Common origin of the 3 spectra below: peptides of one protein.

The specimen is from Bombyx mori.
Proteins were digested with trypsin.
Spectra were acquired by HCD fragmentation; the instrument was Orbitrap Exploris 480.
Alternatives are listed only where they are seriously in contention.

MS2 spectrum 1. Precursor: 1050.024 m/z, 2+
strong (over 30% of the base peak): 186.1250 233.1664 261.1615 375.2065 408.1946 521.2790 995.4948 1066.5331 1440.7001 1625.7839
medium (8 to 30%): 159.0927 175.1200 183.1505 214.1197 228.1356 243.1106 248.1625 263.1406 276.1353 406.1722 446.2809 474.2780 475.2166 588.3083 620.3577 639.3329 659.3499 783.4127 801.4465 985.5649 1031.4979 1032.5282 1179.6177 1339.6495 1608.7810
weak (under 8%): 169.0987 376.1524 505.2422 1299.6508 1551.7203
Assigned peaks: 248.1625: y2 +TK, 408.1946: y3 +C[Carbamidomethyl], 521.2790: y4 +L, 783.4127: y6 +YV, 995.4948: y8 +PD, 1066.5331: y9 +A, 1179.6177: y10 +I, 1339.6495: y11 +C[Carbamidomethyl], 1440.7001: y12 +T, 1625.7839: y14 +GQ, 261.1615: b2 +FI, 375.2065: b3 +N, 474.2780: b4 +V, 659.3499: b6 +GQ, 1551.7203: y13-NH3, 233.1664: a2, 446.2809: a4, 169.0987: AP internal, 186.1250: NV-CO internal, 214.1197: NV internal, 228.1356: IN internal, 263.1406: YV internal, 376.1524: PDY internal, 588.3083: PDYVL internal
Best hit: FINVGQTC[Carbamidomethyl]IAPDYVLC[Carbamidomethyl]TK (firm)

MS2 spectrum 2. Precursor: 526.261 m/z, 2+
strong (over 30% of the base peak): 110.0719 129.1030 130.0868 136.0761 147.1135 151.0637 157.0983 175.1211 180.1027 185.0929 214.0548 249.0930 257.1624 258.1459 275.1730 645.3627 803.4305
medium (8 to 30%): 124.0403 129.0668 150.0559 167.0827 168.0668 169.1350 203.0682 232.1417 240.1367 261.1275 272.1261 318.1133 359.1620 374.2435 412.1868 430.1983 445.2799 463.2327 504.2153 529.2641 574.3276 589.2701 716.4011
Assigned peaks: 147.1135: y1 +K, 275.1730: y2 +Q, 374.2435: y3 +V, 445.2799: y4 +A, 574.3276: y5 +E, 645.3627: y6 +A, 716.4011: y7 +A, 803.4305: y8 +S, 249.0930: b2 +TM[Oxidation], 129.1030: y1-H2O, 130.0868: y1-NH3, 257.1624: y2-H2O, 258.1459: y2-NH3, 185.0929: b2-CH4SO, 272.1261: b3-CH4SO, 318.1133: b3-H2O, 359.1620: SAAE internal
Best hit: TM[Oxidation]SAAEAVQK (firm)

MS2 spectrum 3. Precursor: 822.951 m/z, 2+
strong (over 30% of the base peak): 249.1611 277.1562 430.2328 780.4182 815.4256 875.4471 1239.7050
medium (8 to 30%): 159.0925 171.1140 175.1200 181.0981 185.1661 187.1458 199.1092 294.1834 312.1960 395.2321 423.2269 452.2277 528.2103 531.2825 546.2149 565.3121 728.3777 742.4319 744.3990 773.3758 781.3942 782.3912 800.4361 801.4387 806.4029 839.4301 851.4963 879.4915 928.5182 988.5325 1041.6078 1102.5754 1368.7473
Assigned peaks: 430.2328: y4, 531.2825: y5 +T, 744.3990: y7 +NV, 815.4256: y8 +A, 928.5182: y9 +L, 1041.6078: y10 +I, 1239.7050: y12 +PT, 1368.7473: y13 +E, 277.1562: b2 +YI, 249.1611: a2, 171.1140: PT-CO internal, 181.0981: PT-H2O internal, 199.1092: PT internal, 294.1834: PTI-H2O internal, 312.1960: PTI internal
Best hit: YIEPTILANVTPADK (firm)

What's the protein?
Aldehyde dehydrogenase domain-containing protein (692988, A0A8R2M378).

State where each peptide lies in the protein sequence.
TMSAAEAVQK (64-73), FINVGQTCIAPDYVLCTK (300-317), YIEPTILANVTPADK (380-394).

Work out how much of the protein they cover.
43 of the 563 residues, or 8%.